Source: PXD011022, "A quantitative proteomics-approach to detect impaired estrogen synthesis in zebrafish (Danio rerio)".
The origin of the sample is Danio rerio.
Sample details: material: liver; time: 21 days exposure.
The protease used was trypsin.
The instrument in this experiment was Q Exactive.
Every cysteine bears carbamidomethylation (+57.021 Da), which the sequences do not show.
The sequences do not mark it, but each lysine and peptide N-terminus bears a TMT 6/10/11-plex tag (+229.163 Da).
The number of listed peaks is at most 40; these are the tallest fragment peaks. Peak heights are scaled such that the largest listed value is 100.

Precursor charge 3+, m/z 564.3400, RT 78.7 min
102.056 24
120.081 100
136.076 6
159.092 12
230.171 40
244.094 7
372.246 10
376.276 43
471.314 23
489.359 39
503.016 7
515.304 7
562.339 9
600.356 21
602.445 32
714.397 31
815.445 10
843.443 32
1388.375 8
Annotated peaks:
imm E: 102.056
imm F: 120.081
cleaved tag: 230.171
int EN: 244.094
b2: 372.246
y1: 376.276
b3: 471.314
y2: 489.359
b4: 600.356
y3: 602.445
b5: 714.397
a6: 815.445
b6: 843.443
Leading candidate: AAVENEFVLLK
Confidence: 99%
Other candidates: none
Precursor mass error: -5.3 ppm; Matched intensity: 89%; Organism: Danio rerio; Residues whose order the peaks leave open: A1-A2, F7-V8